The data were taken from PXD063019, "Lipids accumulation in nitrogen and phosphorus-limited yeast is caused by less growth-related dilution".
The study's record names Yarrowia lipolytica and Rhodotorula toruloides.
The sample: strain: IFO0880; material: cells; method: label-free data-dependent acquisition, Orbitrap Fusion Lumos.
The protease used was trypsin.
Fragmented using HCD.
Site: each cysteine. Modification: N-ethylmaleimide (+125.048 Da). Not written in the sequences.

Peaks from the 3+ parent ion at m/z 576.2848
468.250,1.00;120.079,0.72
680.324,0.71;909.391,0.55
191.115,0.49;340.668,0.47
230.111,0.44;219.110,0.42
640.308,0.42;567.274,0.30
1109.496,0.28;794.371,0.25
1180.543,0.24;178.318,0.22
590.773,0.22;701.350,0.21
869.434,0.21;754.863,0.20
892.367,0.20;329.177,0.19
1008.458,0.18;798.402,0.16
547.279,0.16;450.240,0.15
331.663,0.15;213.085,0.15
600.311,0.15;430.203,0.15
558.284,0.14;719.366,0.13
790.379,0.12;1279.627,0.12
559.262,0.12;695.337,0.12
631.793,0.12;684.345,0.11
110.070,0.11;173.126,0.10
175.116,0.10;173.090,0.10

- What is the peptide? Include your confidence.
  FATQVATVDNPDPSHK
Confidence: almost certain, 99%

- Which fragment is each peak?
  468.250	y4
680.324	y6
340.668	y6 2+
794.371	y7
909.391	y8
1008.458	y9
1109.496	y10
1180.543	y11
590.773	y11 2+
1279.627	y12
640.308	y12 2+
754.863	y14 2+
790.379	y15 2+
219.110	b2
547.279	b5
719.366	b7
450.240	y4-H2O
331.663	y6-H2O 2+
892.367	y8-NH3
631.793	y12-NH3 2+
695.337	y13-H2O 2+
430.203	b4-H2O
600.311	b6-H2O
701.350	b7-H2O
191.115	a2
173.090	internal AT
213.085	internal PD
230.111	internal TQ
329.177	internal TQV
110.070	immonium H
120.079	immonium F